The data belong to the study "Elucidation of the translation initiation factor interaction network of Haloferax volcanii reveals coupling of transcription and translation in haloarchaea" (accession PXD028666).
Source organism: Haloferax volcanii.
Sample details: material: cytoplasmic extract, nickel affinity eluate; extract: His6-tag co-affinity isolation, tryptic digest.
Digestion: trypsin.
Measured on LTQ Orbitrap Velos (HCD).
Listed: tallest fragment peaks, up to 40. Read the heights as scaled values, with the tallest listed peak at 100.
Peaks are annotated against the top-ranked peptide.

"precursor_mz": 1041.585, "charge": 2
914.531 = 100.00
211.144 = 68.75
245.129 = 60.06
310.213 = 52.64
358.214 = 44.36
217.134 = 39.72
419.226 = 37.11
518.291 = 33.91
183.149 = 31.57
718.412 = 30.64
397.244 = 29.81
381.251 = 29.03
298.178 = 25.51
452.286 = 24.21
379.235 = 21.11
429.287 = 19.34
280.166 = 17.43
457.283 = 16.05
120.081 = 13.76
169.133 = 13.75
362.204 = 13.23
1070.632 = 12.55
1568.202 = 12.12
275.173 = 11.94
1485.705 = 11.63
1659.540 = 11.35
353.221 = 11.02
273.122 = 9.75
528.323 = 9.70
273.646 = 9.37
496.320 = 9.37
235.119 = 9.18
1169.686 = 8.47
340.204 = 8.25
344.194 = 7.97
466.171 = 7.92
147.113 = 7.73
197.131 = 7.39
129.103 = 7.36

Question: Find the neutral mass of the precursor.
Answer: 2081.155 Da, found by subtracting 1.00728 from the m/z and multiplying the difference by 2.

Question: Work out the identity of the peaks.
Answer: y1 +K (147.113), y3 +GA (275.173), y4 +S (362.204), y5 +G (419.226), y6 +V (518.291), y8 +TV (718.412), y10 +PV (914.531), y12 +GV (1070.632), y13 +V (1169.686), b2 +FP (245.129), b3 +L (358.214), b4 +V (457.283), b5 +A (528.323), y1-H2O (129.103), y4-H2O (344.194), b3-H2O (340.204), a2 (217.134), a4 (429.287), internal-VP-CO (169.133), internal-PL-CO (183.149), internal-VP (197.131), internal-PL (211.144), internal-GSGA (273.122), internal-PVT-H2O (280.166), internal-PVT (298.178), internal-PLV (310.213), internal-VGVP (353.221), internal-PLVA (381.251), internal-VPVT (397.244), internal-PLVAA (452.286), immonium F (120.081)

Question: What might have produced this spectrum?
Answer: FPLVAAANEVGVPVTVVGSGAK (99%)

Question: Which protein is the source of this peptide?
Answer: Translation initiation factor eIF-2B (FQA18_04565, A0A6C0UW22), residues 208 to 229 (other genes whose proteins hold it: 1).

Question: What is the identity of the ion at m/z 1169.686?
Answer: The ion y13 accounts for m/z 1169.686: the last 13 residues (VGVPVTVVGSGAK), charge 1+.

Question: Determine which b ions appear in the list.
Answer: b2, b3, b4 and b5.